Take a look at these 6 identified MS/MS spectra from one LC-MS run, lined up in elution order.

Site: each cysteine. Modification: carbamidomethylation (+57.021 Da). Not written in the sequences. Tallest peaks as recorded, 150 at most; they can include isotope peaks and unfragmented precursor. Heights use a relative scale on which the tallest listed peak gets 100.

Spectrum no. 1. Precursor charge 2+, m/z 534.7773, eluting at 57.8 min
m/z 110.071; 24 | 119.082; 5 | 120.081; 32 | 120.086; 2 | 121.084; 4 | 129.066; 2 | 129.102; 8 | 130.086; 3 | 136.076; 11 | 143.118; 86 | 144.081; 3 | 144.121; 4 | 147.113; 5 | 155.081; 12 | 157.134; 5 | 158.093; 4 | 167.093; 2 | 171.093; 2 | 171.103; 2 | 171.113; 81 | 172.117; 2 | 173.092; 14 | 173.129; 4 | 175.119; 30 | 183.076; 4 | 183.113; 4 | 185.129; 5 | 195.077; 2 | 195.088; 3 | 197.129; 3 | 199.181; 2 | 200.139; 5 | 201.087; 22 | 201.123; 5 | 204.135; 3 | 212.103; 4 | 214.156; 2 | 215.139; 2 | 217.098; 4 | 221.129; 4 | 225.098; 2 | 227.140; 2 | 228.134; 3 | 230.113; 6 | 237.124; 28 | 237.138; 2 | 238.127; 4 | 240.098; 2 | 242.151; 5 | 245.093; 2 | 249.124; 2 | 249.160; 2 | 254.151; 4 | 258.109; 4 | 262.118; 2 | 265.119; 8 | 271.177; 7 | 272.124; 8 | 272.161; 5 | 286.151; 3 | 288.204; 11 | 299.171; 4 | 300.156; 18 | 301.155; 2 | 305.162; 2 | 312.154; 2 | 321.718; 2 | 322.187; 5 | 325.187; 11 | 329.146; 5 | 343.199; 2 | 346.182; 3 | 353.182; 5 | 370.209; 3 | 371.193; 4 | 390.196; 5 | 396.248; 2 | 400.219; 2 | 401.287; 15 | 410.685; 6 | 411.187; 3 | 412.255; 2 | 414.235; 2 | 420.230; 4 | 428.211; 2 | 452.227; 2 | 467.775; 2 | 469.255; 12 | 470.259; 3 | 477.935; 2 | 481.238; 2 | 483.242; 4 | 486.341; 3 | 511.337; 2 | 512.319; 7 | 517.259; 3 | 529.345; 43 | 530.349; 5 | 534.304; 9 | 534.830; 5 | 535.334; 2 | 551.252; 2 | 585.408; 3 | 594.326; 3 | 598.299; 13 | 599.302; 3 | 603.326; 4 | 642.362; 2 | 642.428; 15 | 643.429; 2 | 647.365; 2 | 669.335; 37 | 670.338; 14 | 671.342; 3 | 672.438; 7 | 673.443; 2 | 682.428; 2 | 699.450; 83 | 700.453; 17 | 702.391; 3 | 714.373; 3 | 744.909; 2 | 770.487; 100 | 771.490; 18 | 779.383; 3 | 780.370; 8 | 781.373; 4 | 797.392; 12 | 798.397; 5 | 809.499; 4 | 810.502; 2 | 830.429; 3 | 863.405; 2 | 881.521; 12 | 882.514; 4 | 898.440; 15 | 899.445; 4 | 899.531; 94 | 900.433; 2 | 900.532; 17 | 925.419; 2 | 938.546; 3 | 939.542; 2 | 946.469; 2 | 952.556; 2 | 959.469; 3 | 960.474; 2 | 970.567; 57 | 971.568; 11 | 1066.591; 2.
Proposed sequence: GLTQAEFFR, probability 99%
Modified residues: none
Bond coverage: 7 of 8
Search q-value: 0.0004
Organism: Dehalobacter restrictus
Cleavage: one end was not made by the enzyme
Peak assignments:
y(1) 175.119
y(2) 322.187
y(3) 469.255
y(4) 598.299
y(5) 669.335
y(6) 797.392
y(7) 898.440
b(2) 171.113
b(3) 272.161
b(4) 400.219
y(1)-NH3 158.093
y(2)-NH3 305.162
y(3)-NH3 452.227
y(6)-H2O 779.383
y(6)-NH3 780.370
y(6)-H2O 2+ 390.196
b(3)-H2O 254.151
a(2) 143.118
int. LTQ-H2O 325.187
int. QAE 329.146
int. LTQ 343.199
int. LTQA 414.235
immonium F 120.081
immonium F iso1 121.084
a(2) iso1 144.121
b(2) iso1 172.117
y(3) iso1 470.259
y(4) iso1 599.302
y(5) iso1 670.338
y(5) iso2 671.342
y(6)-NH3 iso1 781.373
y(6) iso1 798.397
y(7) iso1 899.445

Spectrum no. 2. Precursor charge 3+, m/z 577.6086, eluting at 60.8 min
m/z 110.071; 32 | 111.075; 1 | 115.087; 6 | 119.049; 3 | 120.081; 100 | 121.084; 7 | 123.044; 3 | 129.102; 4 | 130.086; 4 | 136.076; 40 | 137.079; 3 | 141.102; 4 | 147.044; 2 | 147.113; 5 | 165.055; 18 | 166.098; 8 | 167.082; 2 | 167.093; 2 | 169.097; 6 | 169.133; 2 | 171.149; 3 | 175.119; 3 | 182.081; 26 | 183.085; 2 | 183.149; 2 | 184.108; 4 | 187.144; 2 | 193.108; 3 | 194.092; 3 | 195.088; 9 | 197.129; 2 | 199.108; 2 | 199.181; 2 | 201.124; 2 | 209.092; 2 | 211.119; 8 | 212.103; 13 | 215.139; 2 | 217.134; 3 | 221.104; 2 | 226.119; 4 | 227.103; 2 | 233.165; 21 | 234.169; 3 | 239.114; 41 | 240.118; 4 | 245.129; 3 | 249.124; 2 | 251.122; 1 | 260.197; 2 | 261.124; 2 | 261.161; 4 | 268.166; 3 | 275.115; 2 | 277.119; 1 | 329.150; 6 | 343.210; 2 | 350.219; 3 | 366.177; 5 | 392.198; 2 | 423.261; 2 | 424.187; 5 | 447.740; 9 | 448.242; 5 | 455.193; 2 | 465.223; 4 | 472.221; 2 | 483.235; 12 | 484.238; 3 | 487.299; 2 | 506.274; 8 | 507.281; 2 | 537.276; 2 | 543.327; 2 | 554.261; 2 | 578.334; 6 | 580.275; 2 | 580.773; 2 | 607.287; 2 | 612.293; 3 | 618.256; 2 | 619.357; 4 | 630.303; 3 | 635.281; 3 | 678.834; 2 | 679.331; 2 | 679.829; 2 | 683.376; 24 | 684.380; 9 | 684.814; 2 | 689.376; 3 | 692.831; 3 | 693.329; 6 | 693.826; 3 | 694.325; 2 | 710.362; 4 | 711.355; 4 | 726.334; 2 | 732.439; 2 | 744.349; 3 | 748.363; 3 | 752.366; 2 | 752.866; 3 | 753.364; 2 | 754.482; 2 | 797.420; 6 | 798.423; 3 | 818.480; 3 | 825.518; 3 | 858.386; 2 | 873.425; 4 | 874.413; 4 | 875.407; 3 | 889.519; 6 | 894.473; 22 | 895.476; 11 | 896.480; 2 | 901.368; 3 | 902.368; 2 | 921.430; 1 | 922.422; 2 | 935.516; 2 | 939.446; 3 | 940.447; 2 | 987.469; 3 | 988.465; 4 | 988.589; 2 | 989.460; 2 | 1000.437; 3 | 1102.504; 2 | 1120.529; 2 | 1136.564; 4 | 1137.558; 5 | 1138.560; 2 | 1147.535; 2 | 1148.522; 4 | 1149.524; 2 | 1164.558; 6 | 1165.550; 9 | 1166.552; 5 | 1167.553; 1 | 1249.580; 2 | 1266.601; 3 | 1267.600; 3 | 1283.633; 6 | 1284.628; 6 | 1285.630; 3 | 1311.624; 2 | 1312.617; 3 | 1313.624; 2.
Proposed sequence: HTPFFNNYRPQFY, probability 99%
Modified residues: none
Bond coverage: 9 of 12
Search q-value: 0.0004
Organism: Dehalobacter restrictus
Cleavage: one end was not made by the enzyme
Peak assignments:
y(1) 182.081
y(2) 329.150
y(4) 554.261
y(5) 710.362
y(6) 873.425
y(7) 987.469
b(2) 239.114
b(4) 483.235
b(5) 630.303
b(6) 744.349
b(7) 858.386
y(5)-NH3 693.329
b(2)-H2O 221.104
b(4)-H2O 465.223
b(5)-H2O 612.293
b(6)-H2O 726.334
b(9)-H2O 2+ 580.275
b(11)-H2O 2+ 692.831
a(2) 211.119
int. TP 199.108
int. PF-CO 217.134
int. PQ 226.119
int. PF 245.129
int. PFF 392.198
immonium H 110.071
immonium F 120.081
immonium Y 136.076
immonium H iso1 111.075
immonium F iso1 121.084
immonium Y iso1 137.079
y(1) iso1 183.085
b(2) iso1 240.118
b(4) iso1 484.238
b(9)-H2O 2+ iso1 580.773
y(7) iso1 988.465
y(7) iso2 989.460

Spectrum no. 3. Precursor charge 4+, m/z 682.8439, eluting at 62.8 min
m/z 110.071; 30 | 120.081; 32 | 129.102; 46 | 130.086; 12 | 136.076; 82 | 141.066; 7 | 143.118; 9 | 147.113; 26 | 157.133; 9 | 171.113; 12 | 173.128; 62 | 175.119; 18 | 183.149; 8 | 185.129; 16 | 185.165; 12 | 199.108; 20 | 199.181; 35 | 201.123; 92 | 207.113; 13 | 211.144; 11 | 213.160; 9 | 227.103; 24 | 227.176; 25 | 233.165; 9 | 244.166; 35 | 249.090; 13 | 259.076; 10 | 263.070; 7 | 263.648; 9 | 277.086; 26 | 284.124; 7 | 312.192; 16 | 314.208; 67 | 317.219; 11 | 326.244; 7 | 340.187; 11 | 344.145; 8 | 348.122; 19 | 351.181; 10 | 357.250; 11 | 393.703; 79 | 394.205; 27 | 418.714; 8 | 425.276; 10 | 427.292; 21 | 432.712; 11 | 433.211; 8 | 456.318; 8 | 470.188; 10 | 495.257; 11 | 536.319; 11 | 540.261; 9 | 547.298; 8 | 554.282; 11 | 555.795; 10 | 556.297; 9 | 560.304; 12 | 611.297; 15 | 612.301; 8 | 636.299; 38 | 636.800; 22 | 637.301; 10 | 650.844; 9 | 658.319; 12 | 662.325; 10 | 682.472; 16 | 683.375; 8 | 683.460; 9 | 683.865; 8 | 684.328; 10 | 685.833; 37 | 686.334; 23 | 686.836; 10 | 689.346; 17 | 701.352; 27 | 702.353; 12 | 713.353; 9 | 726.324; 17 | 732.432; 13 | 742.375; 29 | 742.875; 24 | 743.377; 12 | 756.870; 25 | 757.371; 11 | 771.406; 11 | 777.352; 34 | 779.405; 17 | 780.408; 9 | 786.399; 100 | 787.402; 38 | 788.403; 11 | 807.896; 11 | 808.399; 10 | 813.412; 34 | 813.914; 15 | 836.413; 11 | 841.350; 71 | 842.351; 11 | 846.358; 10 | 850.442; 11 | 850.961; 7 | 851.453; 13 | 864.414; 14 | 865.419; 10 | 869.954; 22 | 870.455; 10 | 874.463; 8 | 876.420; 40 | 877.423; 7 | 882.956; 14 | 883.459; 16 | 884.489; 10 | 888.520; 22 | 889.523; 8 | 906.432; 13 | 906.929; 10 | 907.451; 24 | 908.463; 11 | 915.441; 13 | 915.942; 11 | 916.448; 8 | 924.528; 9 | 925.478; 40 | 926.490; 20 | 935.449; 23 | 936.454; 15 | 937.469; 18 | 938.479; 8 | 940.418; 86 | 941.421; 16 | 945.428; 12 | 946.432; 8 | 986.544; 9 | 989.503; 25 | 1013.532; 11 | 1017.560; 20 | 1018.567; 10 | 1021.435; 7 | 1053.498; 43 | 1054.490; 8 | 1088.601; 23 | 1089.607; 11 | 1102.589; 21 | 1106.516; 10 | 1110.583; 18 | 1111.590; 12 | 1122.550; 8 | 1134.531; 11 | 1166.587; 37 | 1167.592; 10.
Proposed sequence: KQEIYDEDLHVLMGTGIPEQN(deam)GIK, probability 90% or KQEIYDEDLHVLMGTGIPEQ(deam)NGIK, probability 5%
Modified residues: deamidation on N21
Bond coverage: 12 of 23
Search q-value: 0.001
Organism: Dehalobacter restrictus
Peak assignments (top candidate):
y(1) 147.113
y(3) 317.219
y(5) 560.304
y(6) 689.346
y(7) 786.399
y(7) 2+ 393.703
b(9) 1134.531
b(10) 2+ 636.299
b(11) 2+ 685.833
b(12) 2+ 742.375
b(12) 3+ 495.257
b(13) 2+ 807.896
b(14) 2+ 836.413
b(16) 2+ 915.441
y(1)-H2O 129.102
y(1)-NH3 130.086
b(2)-H2O 2+ 120.081
int. IPE 340.187
int. PEQN(deam) 470.188
immonium H 110.071
immonium Y 136.076
y(7) 2+ iso1 394.205
b(10) 2+ iso1 636.800
b(10) 2+ iso2 637.301
b(11) 2+ iso1 686.334
b(11) 2+ iso2 686.836
b(12) 2+ iso1 742.875
b(12) 2+ iso2 743.377
y(7) iso1 787.402
y(7) iso2 788.403
b(13) 2+ iso1 808.399
b(16) 2+ iso1 915.942
b(16) 2+ iso2 916.448

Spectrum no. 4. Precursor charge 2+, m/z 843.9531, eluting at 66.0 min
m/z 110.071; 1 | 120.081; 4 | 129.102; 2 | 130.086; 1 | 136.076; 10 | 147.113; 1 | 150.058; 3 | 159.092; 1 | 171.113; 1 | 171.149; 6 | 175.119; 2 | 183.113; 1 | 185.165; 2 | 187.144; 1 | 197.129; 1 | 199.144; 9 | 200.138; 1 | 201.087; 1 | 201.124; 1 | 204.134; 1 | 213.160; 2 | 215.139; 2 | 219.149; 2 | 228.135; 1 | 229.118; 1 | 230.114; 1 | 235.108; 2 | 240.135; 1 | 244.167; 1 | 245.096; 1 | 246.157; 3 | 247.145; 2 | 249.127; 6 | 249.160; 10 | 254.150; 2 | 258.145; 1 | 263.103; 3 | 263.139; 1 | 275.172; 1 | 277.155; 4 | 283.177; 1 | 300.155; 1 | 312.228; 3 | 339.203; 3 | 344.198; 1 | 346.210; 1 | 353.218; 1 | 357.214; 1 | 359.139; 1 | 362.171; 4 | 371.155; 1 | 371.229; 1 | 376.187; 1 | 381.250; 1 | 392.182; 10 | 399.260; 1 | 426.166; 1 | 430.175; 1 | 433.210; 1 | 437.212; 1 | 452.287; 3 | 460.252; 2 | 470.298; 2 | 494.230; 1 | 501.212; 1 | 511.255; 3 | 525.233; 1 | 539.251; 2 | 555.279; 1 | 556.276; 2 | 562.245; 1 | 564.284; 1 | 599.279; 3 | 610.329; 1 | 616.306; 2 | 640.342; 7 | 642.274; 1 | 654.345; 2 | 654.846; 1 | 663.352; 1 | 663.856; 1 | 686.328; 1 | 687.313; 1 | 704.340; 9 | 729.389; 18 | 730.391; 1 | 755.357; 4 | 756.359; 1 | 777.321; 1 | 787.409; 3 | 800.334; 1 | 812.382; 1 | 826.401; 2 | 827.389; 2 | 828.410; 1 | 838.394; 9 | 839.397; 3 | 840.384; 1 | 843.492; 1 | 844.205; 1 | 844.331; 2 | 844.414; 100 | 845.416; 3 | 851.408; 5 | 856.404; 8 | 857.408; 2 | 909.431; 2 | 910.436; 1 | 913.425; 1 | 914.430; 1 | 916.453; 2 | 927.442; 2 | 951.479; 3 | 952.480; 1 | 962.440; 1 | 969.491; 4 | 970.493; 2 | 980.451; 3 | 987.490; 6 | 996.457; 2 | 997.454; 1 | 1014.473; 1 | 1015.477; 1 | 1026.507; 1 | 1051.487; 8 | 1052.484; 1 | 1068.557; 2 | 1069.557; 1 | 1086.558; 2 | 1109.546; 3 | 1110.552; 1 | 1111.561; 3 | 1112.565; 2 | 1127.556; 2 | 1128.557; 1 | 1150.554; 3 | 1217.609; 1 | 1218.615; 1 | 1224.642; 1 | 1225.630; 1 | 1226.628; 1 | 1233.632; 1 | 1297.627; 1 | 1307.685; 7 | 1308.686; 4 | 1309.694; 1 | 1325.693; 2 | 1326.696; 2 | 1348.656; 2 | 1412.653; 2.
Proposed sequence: VVISAPGKDEDLTIVM, probability 99%
Modified residues: none
Bond coverage: 9 of 15
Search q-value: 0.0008
Organism: Dehalobacter restrictus
Cleavage: one end was not made by the enzyme
Peak assignments:
y(1) 150.058
y(2) 249.127
y(11) 1217.609
b(2) 199.144
b(3) 312.228
b(4) 399.260
b(5) 470.298
b(11) 1111.561
b(12) 1224.642
b(13) 1325.693
b(13) 2+ 663.352
y(3)-H2O 344.198
b(4)-H2O 381.250
b(5)-H2O 452.287
b(13)-H2O 1307.685
b(13)-H2O 2+ 654.345
a(2) 171.149
b(13)-H2O 2+ iso1 654.846
b(13) 2+ iso1 663.856
b(11) iso1 1112.565
y(11) iso1 1218.615
b(13)-H2O iso1 1308.686
b(13)-H2O iso2 1309.694
b(13) iso1 1326.696

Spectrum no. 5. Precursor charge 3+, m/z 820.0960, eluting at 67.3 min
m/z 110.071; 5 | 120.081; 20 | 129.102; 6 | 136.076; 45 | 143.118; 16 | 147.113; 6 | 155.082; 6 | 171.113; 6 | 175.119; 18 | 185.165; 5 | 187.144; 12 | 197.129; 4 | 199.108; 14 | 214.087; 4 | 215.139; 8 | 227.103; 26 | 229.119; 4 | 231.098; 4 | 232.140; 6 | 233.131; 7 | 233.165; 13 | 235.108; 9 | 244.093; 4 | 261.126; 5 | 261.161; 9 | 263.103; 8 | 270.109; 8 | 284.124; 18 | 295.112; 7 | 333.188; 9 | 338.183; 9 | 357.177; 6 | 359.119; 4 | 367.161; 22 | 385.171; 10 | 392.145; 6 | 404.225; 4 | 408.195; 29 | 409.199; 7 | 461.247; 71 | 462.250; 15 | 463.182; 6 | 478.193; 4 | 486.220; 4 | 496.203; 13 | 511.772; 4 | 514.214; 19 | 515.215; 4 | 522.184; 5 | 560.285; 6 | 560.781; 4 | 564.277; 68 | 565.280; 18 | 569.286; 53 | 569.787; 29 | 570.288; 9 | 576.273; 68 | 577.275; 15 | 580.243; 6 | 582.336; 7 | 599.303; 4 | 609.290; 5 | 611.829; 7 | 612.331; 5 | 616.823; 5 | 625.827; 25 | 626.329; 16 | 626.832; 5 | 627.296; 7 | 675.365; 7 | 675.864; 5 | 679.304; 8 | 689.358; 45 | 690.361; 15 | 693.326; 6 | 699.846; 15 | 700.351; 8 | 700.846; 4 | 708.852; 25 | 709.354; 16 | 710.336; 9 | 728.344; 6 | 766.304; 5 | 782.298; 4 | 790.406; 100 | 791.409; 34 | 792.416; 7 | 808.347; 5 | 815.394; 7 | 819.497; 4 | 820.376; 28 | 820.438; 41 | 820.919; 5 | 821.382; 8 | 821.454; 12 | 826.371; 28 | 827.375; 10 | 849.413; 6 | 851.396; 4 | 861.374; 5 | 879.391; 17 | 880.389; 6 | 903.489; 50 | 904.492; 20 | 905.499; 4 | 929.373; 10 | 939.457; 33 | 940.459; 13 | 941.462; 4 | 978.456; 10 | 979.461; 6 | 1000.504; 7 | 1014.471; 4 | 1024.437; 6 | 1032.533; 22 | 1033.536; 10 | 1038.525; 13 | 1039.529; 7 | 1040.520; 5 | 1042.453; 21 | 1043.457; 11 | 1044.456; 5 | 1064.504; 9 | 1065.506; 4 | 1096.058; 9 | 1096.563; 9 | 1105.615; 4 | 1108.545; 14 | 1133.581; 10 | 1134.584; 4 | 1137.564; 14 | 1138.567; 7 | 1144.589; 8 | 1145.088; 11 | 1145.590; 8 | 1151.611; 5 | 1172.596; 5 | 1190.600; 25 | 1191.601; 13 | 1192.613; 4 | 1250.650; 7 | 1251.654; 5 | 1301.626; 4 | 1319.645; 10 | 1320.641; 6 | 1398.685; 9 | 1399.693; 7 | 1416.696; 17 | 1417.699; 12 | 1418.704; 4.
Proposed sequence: GLPGGTLRPGSQADLVLFDPEYR, probability 90%
Modified residues: none
Bond coverage: 10 of 22
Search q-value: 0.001
Organism: Dehalobacter restrictus
Cleavage: one end was not made by the enzyme
Peak assignments:
y(1) 175.119
y(2) 338.183
y(4) 564.277
y(5) 679.304
y(6) 826.371
y(7) 939.457
y(8) 1038.525
y(9) 1151.611
y(20) 2+ 1096.058
y(21) 2+ 1144.589
b(2) 171.113
a(2) 143.118
int. PGGTLR 582.336
immonium F 120.081
immonium Y 136.076
y(4) iso1 565.280
y(6) iso1 827.375
y(7) iso1 940.459
y(7) iso2 941.462
y(8) iso1 1039.529
y(20) 2+ iso1 1096.563
y(21) 2+ iso1 1145.088
y(21) 2+ iso2 1145.590

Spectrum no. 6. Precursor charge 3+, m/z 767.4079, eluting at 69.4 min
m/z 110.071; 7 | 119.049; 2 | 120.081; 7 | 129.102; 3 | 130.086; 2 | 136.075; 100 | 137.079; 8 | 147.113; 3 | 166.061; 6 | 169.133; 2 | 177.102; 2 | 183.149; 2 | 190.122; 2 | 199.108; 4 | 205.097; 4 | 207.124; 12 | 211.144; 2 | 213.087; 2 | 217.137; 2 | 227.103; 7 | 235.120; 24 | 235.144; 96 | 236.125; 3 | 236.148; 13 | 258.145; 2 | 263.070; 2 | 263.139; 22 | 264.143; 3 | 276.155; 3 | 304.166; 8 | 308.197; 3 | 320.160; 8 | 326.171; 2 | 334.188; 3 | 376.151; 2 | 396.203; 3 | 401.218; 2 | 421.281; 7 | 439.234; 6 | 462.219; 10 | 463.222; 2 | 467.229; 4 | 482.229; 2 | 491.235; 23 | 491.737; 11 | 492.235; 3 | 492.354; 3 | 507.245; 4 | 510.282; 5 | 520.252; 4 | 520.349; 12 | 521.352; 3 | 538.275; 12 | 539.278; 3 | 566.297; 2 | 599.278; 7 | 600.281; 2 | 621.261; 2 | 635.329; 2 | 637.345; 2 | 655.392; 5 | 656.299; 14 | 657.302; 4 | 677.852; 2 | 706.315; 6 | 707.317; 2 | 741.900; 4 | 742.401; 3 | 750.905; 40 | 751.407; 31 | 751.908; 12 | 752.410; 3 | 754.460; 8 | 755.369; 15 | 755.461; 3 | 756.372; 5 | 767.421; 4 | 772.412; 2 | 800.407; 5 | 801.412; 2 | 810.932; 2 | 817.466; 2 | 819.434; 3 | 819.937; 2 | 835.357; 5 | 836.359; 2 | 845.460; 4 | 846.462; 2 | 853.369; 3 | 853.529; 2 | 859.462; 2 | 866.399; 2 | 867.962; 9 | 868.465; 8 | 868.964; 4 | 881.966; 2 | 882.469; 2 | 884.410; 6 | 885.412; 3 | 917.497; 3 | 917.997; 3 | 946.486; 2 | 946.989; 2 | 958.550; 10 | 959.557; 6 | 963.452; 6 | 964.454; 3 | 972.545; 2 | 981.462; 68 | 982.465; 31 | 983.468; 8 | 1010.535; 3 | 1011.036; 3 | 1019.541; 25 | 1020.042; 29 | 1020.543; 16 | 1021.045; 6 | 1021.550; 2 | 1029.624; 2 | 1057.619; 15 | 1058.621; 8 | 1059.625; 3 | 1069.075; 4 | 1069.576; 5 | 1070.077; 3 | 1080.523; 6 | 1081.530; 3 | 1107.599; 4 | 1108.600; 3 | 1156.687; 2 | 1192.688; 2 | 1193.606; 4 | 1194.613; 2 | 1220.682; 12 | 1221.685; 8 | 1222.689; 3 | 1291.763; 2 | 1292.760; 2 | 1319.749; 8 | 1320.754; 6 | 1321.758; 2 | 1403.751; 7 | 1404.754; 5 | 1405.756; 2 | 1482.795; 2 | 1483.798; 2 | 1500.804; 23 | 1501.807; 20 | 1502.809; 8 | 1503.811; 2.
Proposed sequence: YVGFVPHPPILVPEVGHGEEK, probability 99%
Modified residues: none
Bond coverage: 18 of 20
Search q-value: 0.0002
Cleavage: one end was not made by the enzyme
Peak assignments:
y(1) 147.113
y(2) 276.155
y(4) 462.219
y(5) 599.278
y(6) 656.299
y(7) 755.369
y(8) 884.410
y(9) 981.462
y(9) 2+ 491.235
y(10) 1080.523
y(11) 1193.606
y(13) 1403.751
y(14) 1500.804
y(14) 2+ 750.905
y(15) 2+ 819.434
y(16) 2+ 867.962
y(17) 2+ 917.497
y(19) 2+ 1019.541
y(20) 2+ 1069.075
b(2) 263.139
b(3) 320.160
b(4) 467.229
b(5) 566.297
b(7) 800.407
b(10) 1107.599
b(11) 1220.682
b(12) 1319.749
y(1)-H2O 129.102
y(1)-NH3 130.086
y(2)-H2O 258.145
y(8)-H2O 866.399
y(9)-H2O 963.452
y(9)-H2O 2+ 482.229
y(14)-H2O 1482.795
y(14)-H2O 2+ 741.900
y(19)-H2O 2+ 1010.535
a(2) 235.144
a(4) 439.234
a(7) 772.412
a(11) 1192.688
a(12) 1291.763
int. GF-CO 177.102
int. PI-CO 183.149
int. PE-CO 199.108
int. GF 205.097
int. PH-CO 207.124
int. PI 211.144
int. PE 227.103
int. PH 235.120
int. VGF 304.166
int. PPI 308.197
int. VPE 326.171
int. VPH 334.188
int. GFVP 401.218
int. PPIL 421.281
int. PEVGH 520.252
int. PPILV 520.349
int. PHPPIL 655.392
immonium H 110.071
immonium F 120.081
immonium Y 136.075
immonium Y iso1 137.079
int. PH iso1 236.125
a(2) iso1 236.148
b(2) iso1 264.143
y(4) iso1 463.222
y(9) 2+ iso1 491.737
y(9) 2+ iso2 492.235
int. PPILV iso1 521.352
y(5) iso1 600.281
y(6) iso1 657.302
y(14)-H2O 2+ iso1 742.401
y(14) 2+ iso1 751.407
y(14) 2+ iso2 751.908
y(14) 2+ iso3 752.410
y(7) iso1 756.372
b(7) iso1 801.412
y(15) 2+ iso1 819.937
y(16) 2+ iso1 868.465
y(16) 2+ iso2 868.964
y(8) iso1 885.412
y(17) 2+ iso1 917.997
y(9)-H2O iso1 964.454
y(9) iso1 982.465
y(9) iso2 983.468
y(19)-H2O 2+ iso1 1011.036
y(19) 2+ iso1 1020.042
y(19) 2+ iso2 1020.543
y(19) 2+ iso3 1021.045
y(20) 2+ iso1 1069.576
y(20) 2+ iso2 1070.077
y(10) iso1 1081.530
b(10) iso1 1108.600
y(11) iso1 1194.613
b(11) iso1 1221.685
b(11) iso2 1222.689
a(12) iso1 1292.760
b(12) iso1 1320.754
b(12) iso2 1321.758
y(13) iso1 1404.754
y(13) iso2 1405.756
y(14)-H2O iso1 1483.798
y(14) iso1 1501.807
y(14) iso2 1502.809
y(14) iso3 1503.811

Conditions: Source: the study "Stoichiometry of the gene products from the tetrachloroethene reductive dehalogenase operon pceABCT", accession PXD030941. Sample species: Dehalobacter restrictus. The protein sample was treated with trypsin for digestion. Instrument and fragmentation method: Orbitrap Exploris 480, HCD.